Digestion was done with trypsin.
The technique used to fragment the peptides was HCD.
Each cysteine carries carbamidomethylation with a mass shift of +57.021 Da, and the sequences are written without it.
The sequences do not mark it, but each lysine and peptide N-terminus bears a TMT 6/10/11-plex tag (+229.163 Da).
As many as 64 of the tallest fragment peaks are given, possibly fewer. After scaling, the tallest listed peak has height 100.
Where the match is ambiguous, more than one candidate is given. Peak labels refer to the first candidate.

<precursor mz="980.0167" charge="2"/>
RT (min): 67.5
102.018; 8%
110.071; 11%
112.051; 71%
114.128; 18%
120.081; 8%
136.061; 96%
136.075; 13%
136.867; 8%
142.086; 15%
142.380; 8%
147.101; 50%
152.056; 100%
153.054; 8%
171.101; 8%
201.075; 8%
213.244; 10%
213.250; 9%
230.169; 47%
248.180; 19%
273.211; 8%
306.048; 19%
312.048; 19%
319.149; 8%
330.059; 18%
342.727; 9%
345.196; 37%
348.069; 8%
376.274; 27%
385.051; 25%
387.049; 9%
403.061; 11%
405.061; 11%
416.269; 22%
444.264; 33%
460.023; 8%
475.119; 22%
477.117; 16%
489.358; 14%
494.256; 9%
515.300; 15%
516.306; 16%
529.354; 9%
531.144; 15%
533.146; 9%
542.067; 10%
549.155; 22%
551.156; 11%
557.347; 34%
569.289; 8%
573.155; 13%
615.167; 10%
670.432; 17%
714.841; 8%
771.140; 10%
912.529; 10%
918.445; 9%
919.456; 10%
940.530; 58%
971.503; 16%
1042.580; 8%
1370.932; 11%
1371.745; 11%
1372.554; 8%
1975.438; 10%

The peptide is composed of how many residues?
The peptide has 12 residues.

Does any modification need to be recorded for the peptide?
Reportable modification: yes; phosphorylation on Y10.

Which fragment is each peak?
376.27 [y1+ +K], 489.36 [y2+ +I], 918.45 [y5+ +GEY[Phospho]], 345.20 [b1+ +D], 444.26 [b2+ +V], 557.35 [b3+ +I], 670.43 [b4+ +I], 912.53 [b6+ +NQ], 416.27 [a2+], 529.35 [a3+], 971.50 [precursor-NH3++], 136.08 [imm(Y)], 230.17 [whole tag], 919.46 [y5+ M+1]

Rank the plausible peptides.
DVIINQEGEY[Phospho]IK, firm, 99%